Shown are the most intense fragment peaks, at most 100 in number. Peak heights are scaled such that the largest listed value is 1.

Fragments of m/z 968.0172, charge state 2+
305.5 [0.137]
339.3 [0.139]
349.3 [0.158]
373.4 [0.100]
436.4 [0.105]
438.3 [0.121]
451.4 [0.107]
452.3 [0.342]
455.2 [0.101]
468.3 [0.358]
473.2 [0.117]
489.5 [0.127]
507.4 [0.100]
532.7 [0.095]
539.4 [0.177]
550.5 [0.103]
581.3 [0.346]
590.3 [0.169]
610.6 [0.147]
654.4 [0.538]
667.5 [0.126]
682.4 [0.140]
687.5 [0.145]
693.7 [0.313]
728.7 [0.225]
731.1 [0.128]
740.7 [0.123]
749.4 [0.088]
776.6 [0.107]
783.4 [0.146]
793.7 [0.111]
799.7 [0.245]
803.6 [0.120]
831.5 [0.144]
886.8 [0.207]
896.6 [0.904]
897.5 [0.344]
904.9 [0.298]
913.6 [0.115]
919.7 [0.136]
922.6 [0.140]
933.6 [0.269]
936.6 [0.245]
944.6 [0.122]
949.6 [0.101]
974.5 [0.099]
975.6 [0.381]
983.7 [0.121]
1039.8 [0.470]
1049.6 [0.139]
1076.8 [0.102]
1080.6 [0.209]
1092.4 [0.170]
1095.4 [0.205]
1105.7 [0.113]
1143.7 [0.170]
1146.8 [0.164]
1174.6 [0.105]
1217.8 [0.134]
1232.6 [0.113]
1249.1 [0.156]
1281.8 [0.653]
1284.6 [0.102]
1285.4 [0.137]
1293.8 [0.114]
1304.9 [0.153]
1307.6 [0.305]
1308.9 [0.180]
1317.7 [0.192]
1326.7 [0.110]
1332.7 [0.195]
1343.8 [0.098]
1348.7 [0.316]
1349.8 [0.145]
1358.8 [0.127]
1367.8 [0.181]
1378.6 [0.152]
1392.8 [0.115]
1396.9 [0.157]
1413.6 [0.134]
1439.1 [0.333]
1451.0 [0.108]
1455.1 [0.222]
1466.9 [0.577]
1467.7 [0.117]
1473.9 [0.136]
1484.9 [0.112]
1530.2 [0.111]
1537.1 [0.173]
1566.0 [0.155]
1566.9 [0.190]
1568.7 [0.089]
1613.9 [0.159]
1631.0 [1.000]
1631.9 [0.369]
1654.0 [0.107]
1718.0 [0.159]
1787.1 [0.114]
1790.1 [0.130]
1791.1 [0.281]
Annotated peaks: 451.4 is y1 | 468.3 is b1 | 539.4 is b2 | 654.4 is b3 | 693.7 is y3 | 783.4 is b4 | 896.6 is b5 | 897.5 is b5 13C | 949.6 is b6-H2O | 1039.8 is y6 | 1281.8 is y8 | 1396.9 is y9 | 1466.9 is b10-H2O | 1467.7 is b10-H2O 13C | 1484.9 is b10
Hits:
1) [+304.2054]-YADELAQM[+15.9949]ELK[+304.2054] [0.99]
Calculated mass: 1934.0280 Da
Precursor error: -4.2 ppm
Cleavages seen: 7 of 10

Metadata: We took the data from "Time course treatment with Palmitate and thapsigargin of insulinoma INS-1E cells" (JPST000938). The biological source of the sample is Rattus rattus. Sample details: material: INS-1E insulinoma cells; strain: INS-1E. The digestion used trypsin. Fragmentation: CID; instrument: LTQ Orbitrap Velos. Fragment masses are of low resolution, good to about 0.5 m/z.